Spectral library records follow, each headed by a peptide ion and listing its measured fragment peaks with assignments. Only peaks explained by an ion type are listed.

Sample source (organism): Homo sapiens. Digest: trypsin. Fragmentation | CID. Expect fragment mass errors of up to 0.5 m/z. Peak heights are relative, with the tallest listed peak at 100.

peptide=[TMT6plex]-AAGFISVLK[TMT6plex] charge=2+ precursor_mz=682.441
301.28[38] = b1; 372.20[37] = b2; 376.28[100] = y1; 377.38[31] = y1 iso1; 429.31[35] = b3;
489.43[89] = y2; 576.32[92] = b4; 588.49[30] = y3; 675.47[76] = y4; 689.44[23] = b5;
776.42[35] = b6; 788.54[45] = y5; 875.52[26] = b7; 988.59[23] = b8; 992.51[33] = y7
Conf.: 0.99

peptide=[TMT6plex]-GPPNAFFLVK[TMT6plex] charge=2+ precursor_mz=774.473
287.25[11] = b1; 376.24[64] = y1; 475.32[27] = y2; 588.46[21] = y3; 631.56[100] = y9(2+);
666.37[21] = b5; 735.52[40] = y4; 765.68[51] = precursor-H2O(2+); 813.43[22] = b6; 882.60[25] = y5;
953.45[13] = y6; 960.49[26] = b7; 1073.54[32] = b8; 1074.53[14] = b8 iso1; 1164.61[16] = y8;
1172.62[39] = b9; 1173.59[24] = b9 iso1; 1261.68[28] = y9; 1262.66[13] = y9 iso1
Conf.: 0.99

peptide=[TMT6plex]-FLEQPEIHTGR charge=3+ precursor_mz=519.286
232.14[3] = y2; 235.78[9] = y4(2+); 292.32[13] = y5(2+); 333.22[18] = y3; 377.31[7] = b1;
396.40[11] = y7-H2O(2+); 405.43[100] = y7(2+); 469.40[8] = y8(2+); 470.26[46] = y4; 471.24[10] = y4 iso1;
487.48[3] = b6(2+); 490.36[25] = b2; 491.34[10] = b2 iso1; 513.53[74] = precursor-H2O(3+); 583.33[35] = y5;
584.32[13] = y5 iso1; 590.51[6] = y10(2+); 612.45[15] = b8(2+); 619.39[53] = b3; 620.33[18] = b3 iso1;
662.89[7] = b9(2+); 712.37[11] = y6; 713.29[5] = y6 iso1; 719.46[3] = a4; 747.42[85] = b4;
748.40[32] = b4 iso1; 809.38[53] = y7; 810.40[23] = y7 iso1; 973.50[15] = b6; 974.46[8] = b6 iso1;
1086.62[6] = b7
Conf.: 0.99